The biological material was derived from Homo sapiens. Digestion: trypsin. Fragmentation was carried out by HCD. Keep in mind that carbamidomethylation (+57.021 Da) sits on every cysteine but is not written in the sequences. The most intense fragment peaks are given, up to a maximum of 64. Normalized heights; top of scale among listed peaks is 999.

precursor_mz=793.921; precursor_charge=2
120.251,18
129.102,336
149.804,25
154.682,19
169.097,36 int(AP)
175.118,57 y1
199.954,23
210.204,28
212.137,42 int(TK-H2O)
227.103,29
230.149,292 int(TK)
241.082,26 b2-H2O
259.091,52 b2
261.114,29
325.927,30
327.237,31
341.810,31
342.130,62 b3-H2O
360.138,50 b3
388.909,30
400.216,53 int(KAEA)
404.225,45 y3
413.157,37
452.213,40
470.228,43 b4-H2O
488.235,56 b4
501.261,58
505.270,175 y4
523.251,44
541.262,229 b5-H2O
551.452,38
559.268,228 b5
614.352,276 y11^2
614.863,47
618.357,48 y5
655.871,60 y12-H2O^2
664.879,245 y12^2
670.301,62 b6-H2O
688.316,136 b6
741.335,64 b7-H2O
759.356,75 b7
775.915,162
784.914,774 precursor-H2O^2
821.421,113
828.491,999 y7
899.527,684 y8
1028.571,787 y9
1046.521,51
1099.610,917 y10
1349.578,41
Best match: EETKAEAPLLTQTR
Confidence in the match: almost certain
Not ruled out: nothing close
Molecular formula: C67H115N19O25 | Intensity explained: 84% | Backbone bonds with an ion: 10 of 13 | Protein match: Sodium channel modifier 1 (SCNM1, Q9BWG6) | Residues: 98-111 | Taxon: Homo sapiens | Measured neutral mass: 1585.827 Da | Order not fixed by the main ion series: P8-L9, Q12-T13